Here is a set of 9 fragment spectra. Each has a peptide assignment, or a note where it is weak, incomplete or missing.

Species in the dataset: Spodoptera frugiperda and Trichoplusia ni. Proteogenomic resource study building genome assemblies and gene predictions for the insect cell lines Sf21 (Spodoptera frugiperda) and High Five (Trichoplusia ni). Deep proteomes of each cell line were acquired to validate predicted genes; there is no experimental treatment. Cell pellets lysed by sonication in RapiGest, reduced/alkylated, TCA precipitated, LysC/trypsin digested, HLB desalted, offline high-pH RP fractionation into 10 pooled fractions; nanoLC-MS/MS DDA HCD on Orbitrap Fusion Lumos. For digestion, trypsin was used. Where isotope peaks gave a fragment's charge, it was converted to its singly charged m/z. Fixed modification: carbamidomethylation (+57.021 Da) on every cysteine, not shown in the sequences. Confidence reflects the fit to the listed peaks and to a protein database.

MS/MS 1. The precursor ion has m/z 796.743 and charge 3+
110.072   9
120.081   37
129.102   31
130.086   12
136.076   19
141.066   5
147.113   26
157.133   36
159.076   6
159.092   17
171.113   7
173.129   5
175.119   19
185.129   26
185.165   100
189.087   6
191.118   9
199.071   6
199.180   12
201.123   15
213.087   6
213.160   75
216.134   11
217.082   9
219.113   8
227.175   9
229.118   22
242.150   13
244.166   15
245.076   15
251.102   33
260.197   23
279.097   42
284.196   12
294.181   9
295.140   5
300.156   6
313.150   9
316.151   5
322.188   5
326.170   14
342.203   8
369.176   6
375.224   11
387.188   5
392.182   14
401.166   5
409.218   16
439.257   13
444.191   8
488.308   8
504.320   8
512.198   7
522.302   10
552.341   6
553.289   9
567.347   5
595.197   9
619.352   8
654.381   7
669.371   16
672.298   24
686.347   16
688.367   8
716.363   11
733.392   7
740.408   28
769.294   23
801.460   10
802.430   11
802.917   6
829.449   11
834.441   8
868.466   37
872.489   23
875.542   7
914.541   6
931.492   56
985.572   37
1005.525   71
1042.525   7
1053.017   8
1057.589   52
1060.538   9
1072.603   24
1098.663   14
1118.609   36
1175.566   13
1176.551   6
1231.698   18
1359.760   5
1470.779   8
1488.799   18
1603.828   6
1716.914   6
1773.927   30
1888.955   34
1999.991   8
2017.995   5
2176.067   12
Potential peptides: {"VLASEN[Deamidated]GLDEQLLHQAFLSFR": 0.95}
Bond coverage: 19 of 20
Observed mass: 2387.207 Da
Assignments: 175.119 [y1 +R], 322.188 [y2 +F], 409.218 [y3 +S], 522.302 [y4 +L], 669.371 [y5 +F], 740.408 [y6 +A], 868.466 [y7 +Q], 1005.525 [y8 +H], 1118.609 [y9 +L], 1231.698 [y10 +L], 1359.760 [y11 +Q], 1488.799 [y12 +E], 1603.828 [y13 +D], 1716.914 [y14 +L], 1773.927 [y15 +G], 1888.955 [y16 +N[Deamidated]], 2017.995 [y17 +E], 1053.017 [y18 2+ +S], 2176.067 [y19 +A], 213.160 [b2 +VL], 284.196 [b3 +A], 1470.779 [y12-H2O], 1999.991 [y17-H2O], 185.165 [a2], 401.166 [internal-N[Deamidated]GLD], 110.072 [immonium H], 120.081 [immonium F]

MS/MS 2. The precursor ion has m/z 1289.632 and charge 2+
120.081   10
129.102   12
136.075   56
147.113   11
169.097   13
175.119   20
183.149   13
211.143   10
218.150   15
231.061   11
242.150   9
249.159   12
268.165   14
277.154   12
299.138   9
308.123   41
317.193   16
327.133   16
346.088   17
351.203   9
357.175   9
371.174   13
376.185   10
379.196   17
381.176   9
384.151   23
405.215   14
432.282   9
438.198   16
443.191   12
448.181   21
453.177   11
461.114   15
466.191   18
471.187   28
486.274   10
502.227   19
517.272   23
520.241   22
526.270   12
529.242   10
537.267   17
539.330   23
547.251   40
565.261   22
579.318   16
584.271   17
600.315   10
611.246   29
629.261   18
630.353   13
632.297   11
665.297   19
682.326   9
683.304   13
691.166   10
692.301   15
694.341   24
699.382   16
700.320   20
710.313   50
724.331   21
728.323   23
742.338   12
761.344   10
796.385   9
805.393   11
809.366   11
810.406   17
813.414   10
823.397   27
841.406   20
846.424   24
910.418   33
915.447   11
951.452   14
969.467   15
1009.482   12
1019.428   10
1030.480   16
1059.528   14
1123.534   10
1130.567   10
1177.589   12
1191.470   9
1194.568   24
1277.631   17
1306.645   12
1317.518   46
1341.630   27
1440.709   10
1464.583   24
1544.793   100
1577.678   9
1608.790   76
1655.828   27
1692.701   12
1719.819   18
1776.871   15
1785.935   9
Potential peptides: {"VGTSGYYIQPAVFANVTDDM[Oxidation]TIAK with an M+1 precursor": 0.99}
Bond coverage: 16 of 23
Observed mass: 2577.249 Da (M+1 peak)
Assignments: 147.113 [y1 +K], 218.150 [y2 +A], 432.282 [y4 +TI], 579.318 [y5 +M[Oxidation]], 694.341 [y6 +D], 809.366 [y7 +D], 910.418 [y8 +T], 1009.482 [y9 +V], 1123.534 [y10 +N], 1194.568 [y11 +A], 1341.630 [y12 +F], 1440.709 [y13 +V], 1608.790 [y15 +PA], 565.261 [b6], 728.323 [b7 +Y], 841.406 [b8 +I], 969.467 [b9 +Q], 846.424 [y8-CH4SO], 1059.528 [y10-CH4SO], 1130.567 [y11-CH4SO], 1277.631 [y12-CH4SO], 1544.793 [y15-CH4SO], 796.385 [y15-NH3 2+], 1719.819 [y16-NH3], 1785.935 [y17-CH4SO], 547.251 [b6-H2O], 710.313 [b7-H2O], 823.397 [b8-H2O], 951.452 [b9-H2O], 129.102 [a2], 537.267 [a6], 813.414 [a8], 268.165 [internal-PAV], 308.123 [internal-SGY], 405.215 [internal-YIQ], 471.187 [internal-SGYY], 486.274 [internal-PAVFA], 600.315 [internal-PAVFAN], 120.081 [immonium F], 136.075 [immonium Y]

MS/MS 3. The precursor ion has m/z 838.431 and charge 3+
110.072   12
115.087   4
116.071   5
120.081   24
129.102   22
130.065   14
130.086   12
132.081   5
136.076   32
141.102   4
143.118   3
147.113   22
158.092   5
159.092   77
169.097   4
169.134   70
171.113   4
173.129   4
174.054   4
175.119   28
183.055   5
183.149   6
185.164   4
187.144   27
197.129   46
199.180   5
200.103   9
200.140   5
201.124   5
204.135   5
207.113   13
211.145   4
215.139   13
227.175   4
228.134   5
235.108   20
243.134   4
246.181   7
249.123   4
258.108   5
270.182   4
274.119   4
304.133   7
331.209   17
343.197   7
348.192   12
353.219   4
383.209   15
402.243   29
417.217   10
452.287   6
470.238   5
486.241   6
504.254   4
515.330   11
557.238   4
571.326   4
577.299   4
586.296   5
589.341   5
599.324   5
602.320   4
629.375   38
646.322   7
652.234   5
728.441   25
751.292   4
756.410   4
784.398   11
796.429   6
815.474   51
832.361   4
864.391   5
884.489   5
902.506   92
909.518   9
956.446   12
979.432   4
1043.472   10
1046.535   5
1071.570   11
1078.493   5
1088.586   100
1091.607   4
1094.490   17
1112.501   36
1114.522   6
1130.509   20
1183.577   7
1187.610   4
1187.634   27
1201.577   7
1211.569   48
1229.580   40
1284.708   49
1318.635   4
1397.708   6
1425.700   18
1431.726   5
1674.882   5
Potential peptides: {"AYIIGEHGDSSVPVWSSVNIAGVR": 0.99}
Bond coverage: 16 of 23
Observed mass: 2512.271 Da
Assignments: 175.119 [y1 +R], 331.209 [y3 +GV], 402.243 [y4 +A], 515.330 [y5 +I], 629.375 [y6 +N], 728.441 [y7 +V], 815.474 [y8 +S], 902.506 [y9 +S], 1088.586 [y10 +W], 1284.708 [y12 +PV], 235.108 [b2 +AY], 348.192 [b3 +I], 784.398 [b7], 956.446 [b9 +GD], 1043.472 [b10 +S], 1130.509 [b11 +S], 1229.580 [b12 +V], 1425.700 [b14 +PV], 158.092 [y1-NH3], 884.489 [y9-H2O], 1112.501 [b11-H2O], 1211.569 [b12-H2O], 207.113 [a2], 1397.708 [a14], 143.118 [internal-IG-CO], 169.134 [internal-VP-CO], 171.113 [internal-IG], 197.129 [internal-VP], 199.180 [internal-II-CO], 200.140 [internal-NI-CO], 227.175 [internal-II], 228.134 [internal-NI], 274.119 [internal-WS], 383.209 [internal-PVW], 470.238 [internal-PVWS], 110.072 [immonium H], 136.076 [immonium Y], 159.092 [immonium W]

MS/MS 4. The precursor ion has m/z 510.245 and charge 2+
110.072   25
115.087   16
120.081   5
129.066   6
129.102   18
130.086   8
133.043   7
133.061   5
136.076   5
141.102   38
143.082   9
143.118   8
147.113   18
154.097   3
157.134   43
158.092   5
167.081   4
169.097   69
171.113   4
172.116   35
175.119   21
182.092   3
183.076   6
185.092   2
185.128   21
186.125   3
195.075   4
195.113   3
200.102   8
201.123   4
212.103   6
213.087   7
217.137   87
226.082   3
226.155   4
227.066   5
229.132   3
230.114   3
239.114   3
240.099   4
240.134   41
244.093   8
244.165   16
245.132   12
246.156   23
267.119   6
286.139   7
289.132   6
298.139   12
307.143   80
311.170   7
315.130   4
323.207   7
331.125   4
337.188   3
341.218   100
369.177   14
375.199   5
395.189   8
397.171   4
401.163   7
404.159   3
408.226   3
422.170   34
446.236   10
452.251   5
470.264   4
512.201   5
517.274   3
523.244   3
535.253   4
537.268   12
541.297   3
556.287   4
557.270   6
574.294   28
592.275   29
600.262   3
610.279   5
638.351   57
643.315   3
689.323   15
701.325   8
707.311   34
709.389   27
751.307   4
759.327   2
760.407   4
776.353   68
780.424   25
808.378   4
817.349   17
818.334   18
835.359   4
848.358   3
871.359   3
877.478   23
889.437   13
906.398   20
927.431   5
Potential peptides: {"IAQN[Deamidated]GIDCK": 0.99}
Bond coverage: 7 of 8
Observed mass: 1018.475 Da
Assignments: 147.113 [y1 +K], 307.143 [y2 +C], 422.170 [y3 +D], 535.253 [y4 +I], 592.275 [y5 +G], 835.359 [y7 +QN[Deamidated]], 906.398 [y8 +A], 185.128 [b2 +IA], 129.102 [y1-H2O], 130.086 [y1-NH3], 289.132 [y2-H2O], 404.159 [y3-H2O], 817.349 [y7-H2O], 818.334 [y7-NH3], 157.134 [a2], 286.139 [internal-N[Deamidated]GI], 315.130 [internal-AQN[Deamidated]], 401.163 [internal-N[Deamidated]GID], 133.043 [immonium C(cam)]

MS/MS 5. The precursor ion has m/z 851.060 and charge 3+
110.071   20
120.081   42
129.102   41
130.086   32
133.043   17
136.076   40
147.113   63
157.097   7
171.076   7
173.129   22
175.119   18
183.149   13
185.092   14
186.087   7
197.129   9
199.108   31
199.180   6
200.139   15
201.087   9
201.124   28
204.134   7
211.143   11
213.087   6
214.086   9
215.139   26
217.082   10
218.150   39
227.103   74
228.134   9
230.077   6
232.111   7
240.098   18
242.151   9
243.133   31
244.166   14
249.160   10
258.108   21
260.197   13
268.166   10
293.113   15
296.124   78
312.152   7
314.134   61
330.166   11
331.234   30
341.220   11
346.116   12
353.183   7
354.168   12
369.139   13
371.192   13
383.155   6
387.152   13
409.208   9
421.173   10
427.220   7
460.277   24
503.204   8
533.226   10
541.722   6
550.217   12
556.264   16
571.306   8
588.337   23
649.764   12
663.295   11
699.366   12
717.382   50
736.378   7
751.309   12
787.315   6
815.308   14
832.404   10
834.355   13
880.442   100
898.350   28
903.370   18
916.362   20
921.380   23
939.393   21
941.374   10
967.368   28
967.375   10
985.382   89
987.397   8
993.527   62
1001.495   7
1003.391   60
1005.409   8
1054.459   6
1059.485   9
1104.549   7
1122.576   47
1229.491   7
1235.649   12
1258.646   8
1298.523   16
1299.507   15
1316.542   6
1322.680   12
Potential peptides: {"FM[Oxidation]THGN[Ammonia-loss]GATSPESLELYEQELAK": 0.65, "none of these": 0.35}
Observed mass: 2550.158 Da
Assignments: 147.113 [y1 +K], 218.150 [y2 +A], 331.234 [y3 +L], 460.277 [y4 +E], 588.337 [y5 +Q], 717.382 [y6 +E], 880.442 [y7 +Y], 993.527 [y8 +L], 1122.576 [y9 +E], 1235.649 [y10 +L], 1322.680 [y11 +S], 533.226 [b4], 815.308 [b8], 916.362 [b9 +T], 1003.391 [b10 +S], 1229.491 [b12 +PE], 1316.542 [b13 +S], 129.102 [y1-H2O], 130.086 [y1-NH3], 200.139 [y2-H2O], 201.124 [y2-NH3], 571.306 [y5-NH3], 699.366 [y6-H2O], 1104.549 [y9-H2O], 258.108 [b4-H2O 2+], 898.350 [b9-H2O], 939.393 [b10-CH4SO], 985.382 [b10-H2O], 541.722 [b11-H2O 2+], 1298.523 [b13-H2O], 1299.507 [b13-NH3], 649.764 [b13-H2O 2+], 787.315 [a8], 157.097 [internal-SP-CO], 185.092 [internal-SP], 199.108 [internal-PE-CO], 215.139 [internal-LE-CO], 217.082 [internal-ES], 227.103 [internal-PE], 243.133 [internal-LE], 293.113 [internal-YE], 296.124 [internal-SPE-H2O], 314.134 [internal-SPE], 330.166 [internal-ESL], 353.183 [internal-QEL-H2O], 369.139 [internal-EQE-H2O], 371.192 [internal-QEL], 387.152 [internal-EQE], 421.173 [internal-YEQ], 427.220 [internal-PESL], 550.217 [internal-YEQE], 556.264 [internal-PESLE], 110.071 [immonium H], 120.081 [immonium F], 136.076 [immonium Y]

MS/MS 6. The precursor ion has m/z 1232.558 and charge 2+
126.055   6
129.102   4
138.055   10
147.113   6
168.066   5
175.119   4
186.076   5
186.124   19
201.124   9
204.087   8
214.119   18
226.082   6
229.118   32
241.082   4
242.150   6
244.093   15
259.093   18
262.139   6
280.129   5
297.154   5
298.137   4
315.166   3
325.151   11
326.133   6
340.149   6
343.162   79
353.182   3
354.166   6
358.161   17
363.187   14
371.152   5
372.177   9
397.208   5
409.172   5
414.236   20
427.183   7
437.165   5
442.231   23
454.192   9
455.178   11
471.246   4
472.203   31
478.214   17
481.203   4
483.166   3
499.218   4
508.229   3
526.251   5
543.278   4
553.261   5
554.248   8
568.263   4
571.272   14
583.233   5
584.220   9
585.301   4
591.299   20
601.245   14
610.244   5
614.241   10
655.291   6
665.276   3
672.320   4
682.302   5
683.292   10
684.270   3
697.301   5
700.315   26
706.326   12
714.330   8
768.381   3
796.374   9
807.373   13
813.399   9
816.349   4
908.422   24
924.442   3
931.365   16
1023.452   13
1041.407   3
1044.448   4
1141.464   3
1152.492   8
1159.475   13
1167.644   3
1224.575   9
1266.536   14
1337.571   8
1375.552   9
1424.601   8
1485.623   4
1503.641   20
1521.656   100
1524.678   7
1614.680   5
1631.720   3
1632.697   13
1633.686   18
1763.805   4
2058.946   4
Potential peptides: {"VENVEEIQPSANEDTTDLDTDK with an M+2 precursor": 0.99}
Bond coverage: 20 of 21
Observed mass: 2463.101 Da (M+2 peak)
Assignments: 147.113 [y1 +K], 262.139 [y2 +D], 363.187 [y3 +T], 478.214 [y4 +D], 591.299 [y5 +L], 706.326 [y6 +D], 807.373 [y7 +T], 908.422 [y8 +T], 1023.452 [y9 +D], 1152.492 [y10 +E], 1266.536 [y11 +N], 1337.571 [y12 +A], 1424.601 [y13 +S], 1521.656 [y14 +P], 229.118 [b2 +VE], 343.162 [b3 +N], 442.231 [b4 +V], 571.272 [b5 +E], 700.315 [b6 +E], 813.399 [b7 +I], 129.102 [y1-H2O], 1503.641 [y14-H2O], 1632.697 [y15-NH3], 816.349 [y15-H2O 2+], 325.151 [b3-H2O], 326.133 [b3-NH3], 553.261 [b5-H2O], 554.248 [b5-NH3], 682.302 [b6-H2O], 683.292 [b6-NH3], 796.374 [b7-NH3], 201.124 [a2], 315.166 [a3], 414.236 [a4], 543.278 [a5], 672.320 [a6], 186.124 [internal-NV-CO], 214.119 [internal-NV], 226.082 [internal-EN-H2O], 241.082 [internal-EE-H2O], 242.150 [internal-IQ], 244.093 [internal-EN], 259.093 [internal-EE], 340.149 [internal-VEE-H2O], 354.166 [internal-EEI-H2O], 358.161 [internal-VEE], 372.177 [internal-EEI], 471.246 [internal-VEEI], 472.203 [internal-ENVE], 499.218 [internal-PSANE], 614.241 [internal-PSANED], 1633.686 [y15-NH3 13C]

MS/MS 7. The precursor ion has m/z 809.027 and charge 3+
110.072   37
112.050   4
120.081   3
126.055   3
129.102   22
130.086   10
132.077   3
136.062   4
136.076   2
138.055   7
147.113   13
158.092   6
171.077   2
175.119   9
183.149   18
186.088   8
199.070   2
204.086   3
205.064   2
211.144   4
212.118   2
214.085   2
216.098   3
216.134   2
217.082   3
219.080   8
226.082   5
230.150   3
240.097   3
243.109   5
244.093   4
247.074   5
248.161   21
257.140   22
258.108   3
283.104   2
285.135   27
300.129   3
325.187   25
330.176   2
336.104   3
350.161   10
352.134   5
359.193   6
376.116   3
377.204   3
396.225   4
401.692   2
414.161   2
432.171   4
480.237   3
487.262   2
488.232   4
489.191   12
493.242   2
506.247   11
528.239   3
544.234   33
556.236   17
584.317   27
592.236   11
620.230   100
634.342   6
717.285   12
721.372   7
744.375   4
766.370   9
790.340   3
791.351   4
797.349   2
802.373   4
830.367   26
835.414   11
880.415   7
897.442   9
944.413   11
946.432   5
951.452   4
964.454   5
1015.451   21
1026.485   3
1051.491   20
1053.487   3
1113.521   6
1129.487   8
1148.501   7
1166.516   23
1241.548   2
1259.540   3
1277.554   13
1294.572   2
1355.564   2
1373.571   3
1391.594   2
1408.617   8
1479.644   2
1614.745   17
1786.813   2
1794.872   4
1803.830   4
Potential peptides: {"HFM[Oxidation]GMPINANQDSENSKEETK with an M+2 precursor": 0.99}
Bond coverage: 19 of 20
Observed mass: 2424.059 Da (M+2 peak)
Assignments: 147.113 [y1 +K], 248.161 [y2 +T], 377.204 [y3 +E], 506.247 [y4 +E], 634.342 [y5 +K], 721.372 [y6 +S], 835.414 [y7 +N], 964.454 [y8 +E], 1051.491 [y9 +S], 1166.516 [y10 +D], 1294.572 [y11 +Q], 1408.617 [y12 +N], 1479.644 [y13 +A], 797.349 [y14 2+ +N], 1803.830 [y16 +PI], 285.135 [b2 +HF], 432.171 [b3 +M[Oxidation]], 489.191 [b4 +G], 620.230 [b5 +M], 717.285 [b6 +P], 830.367 [b7 +I], 944.413 [b8 +N], 1015.451 [b9 +A], 1129.487 [b10 +N], 129.102 [y1-H2O], 130.086 [y1-NH3], 230.150 [y2-H2O], 359.193 [y3-H2O], 488.232 [y4-H2O], 1148.501 [y10-H2O], 1277.554 [y11-NH3], 1391.594 [y12-NH3], 1786.813 [y16-NH3], 414.161 [b3-H2O], 556.236 [b5-CH4SO], 766.370 [b7-CH4SO], 880.415 [b8-CH4SO], 951.452 [b9-CH4SO], 1355.564 [b12-NH3], 257.140 [a2], 592.236 [a5], 802.373 [a7], 158.092 [internal-NA-CO], 183.149 [internal-PI-CO], 186.088 [internal-NA], 199.070 [internal-SE-H2O], 205.064 [internal-M[Oxidation]G], 211.144 [internal-PI], 216.098 [internal-QD-CO], 216.134 [internal-SK], 217.082 [internal-SE], 243.109 [internal-NQ], 244.093 [internal-QD], 300.129 [internal-NAN], 325.187 [internal-PIN], 330.176 [internal-NSK], 336.104 [internal-M[Oxidation]GM], 352.134 [internal-FM[Oxidation]G], 396.225 [internal-PINA], 110.072 [immonium H], 120.081 [immonium F]

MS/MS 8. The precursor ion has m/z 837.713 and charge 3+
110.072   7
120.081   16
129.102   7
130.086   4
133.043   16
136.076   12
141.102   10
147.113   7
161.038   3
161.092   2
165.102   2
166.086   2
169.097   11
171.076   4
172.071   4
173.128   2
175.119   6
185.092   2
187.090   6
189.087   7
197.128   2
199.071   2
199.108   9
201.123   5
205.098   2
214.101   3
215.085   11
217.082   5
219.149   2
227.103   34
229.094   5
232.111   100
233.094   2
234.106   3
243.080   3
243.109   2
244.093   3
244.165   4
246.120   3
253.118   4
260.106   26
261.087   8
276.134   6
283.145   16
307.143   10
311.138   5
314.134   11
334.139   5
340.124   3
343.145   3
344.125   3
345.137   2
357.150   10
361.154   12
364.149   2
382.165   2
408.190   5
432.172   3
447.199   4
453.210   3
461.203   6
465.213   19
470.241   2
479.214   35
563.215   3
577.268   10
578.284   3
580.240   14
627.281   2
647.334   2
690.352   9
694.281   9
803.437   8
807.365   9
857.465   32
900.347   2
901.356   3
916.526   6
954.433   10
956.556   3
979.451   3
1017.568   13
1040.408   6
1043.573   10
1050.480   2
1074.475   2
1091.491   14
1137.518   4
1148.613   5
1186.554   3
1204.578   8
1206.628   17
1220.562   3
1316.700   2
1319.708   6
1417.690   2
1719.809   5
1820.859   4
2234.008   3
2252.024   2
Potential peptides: {"CVTSDQTSTNNVLHFLNN[Deamidated]GTCK": 0.99}
Bond coverage: 16 of 21
Observed mass: 2510.117 Da
Assignments: 147.113 [y1 +K], 307.143 [y2 +C], 408.190 [y3 +T], 465.213 [y4 +G], 580.240 [y5 +N[Deamidated]], 694.281 [y6 +N], 807.365 [y7 +L], 954.433 [y8 +F], 1091.491 [y9 +H], 1204.578 [y10 +L], 1417.690 [y12 +NV], 1719.809 [y15 +STN], 1820.859 [y16 +T], 2252.024 [y20], 260.106 [b2 +CV], 361.154 [b3 +T], 563.215 [b5 +SD], 129.102 [y1-H2O], 130.086 [y1-NH3], 447.199 [y4-H2O], 1074.475 [y9-NH3], 2234.008 [y20-H2O], 343.145 [b3-H2O], 133.043 [a1], 232.111 [a2], 161.092 [internal-TS-CO], 171.076 [internal-TS-H2O], 173.128 [internal-VT-CO], 189.087 [internal-TS], 201.123 [internal-VT], 229.094 [internal-NN], 244.093 [internal-DQ], 432.172 [internal-TSDQ], 110.072 [immonium H], 120.081 [immonium F]

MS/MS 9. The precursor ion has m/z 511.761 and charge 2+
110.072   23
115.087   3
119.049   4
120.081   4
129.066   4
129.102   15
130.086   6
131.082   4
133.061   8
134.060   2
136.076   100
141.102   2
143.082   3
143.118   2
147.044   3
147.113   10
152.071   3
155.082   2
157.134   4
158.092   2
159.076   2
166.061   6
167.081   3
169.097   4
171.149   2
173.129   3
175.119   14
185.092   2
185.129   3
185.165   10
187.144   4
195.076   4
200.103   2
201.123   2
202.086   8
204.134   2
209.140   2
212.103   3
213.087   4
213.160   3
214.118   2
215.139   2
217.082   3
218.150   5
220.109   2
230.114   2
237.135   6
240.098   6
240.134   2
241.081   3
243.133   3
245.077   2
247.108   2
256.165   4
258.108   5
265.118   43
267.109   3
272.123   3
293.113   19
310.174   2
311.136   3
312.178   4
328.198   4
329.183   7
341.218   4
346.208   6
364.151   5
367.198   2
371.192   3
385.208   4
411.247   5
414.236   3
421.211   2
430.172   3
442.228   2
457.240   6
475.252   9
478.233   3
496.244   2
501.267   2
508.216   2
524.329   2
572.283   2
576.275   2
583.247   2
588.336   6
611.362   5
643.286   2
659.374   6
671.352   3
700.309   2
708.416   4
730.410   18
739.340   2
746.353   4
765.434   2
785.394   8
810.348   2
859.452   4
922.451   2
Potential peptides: {"YEAAIEQAK": 0.99}
Bond coverage: 8 of 8
Observed mass: 1021.507 Da
Assignments: 147.113 [y1 +K], 218.150 [y2 +A], 346.208 [y3 +Q], 475.252 [y4 +E], 588.336 [y5 +I], 659.374 [y6 +A], 730.410 [y7 +A], 859.452 [y8 +E], 293.113 [b2 +YE], 364.151 [b3 +A], 129.102 [y1-H2O], 130.086 [y1-NH3], 201.123 [y2-NH3], 328.198 [y3-H2O], 329.183 [y3-NH3], 457.240 [y4-H2O], 265.118 [a2], 115.087 [internal-AA-CO], 143.082 [internal-AA], 157.134 [internal-AI-CO], 185.129 [internal-AI], 200.103 [internal-QA], 215.139 [internal-IE-CO], 230.114 [internal-EQ-CO], 240.098 [internal-EQ-H2O], 243.133 [internal-IE], 256.165 [internal-AAI], 258.108 [internal-EQ], 272.123 [internal-EAA], 371.192 [internal-IEQ], 385.208 [internal-EAAI], 442.228 [internal-AIEQ], 136.076 [immonium Y]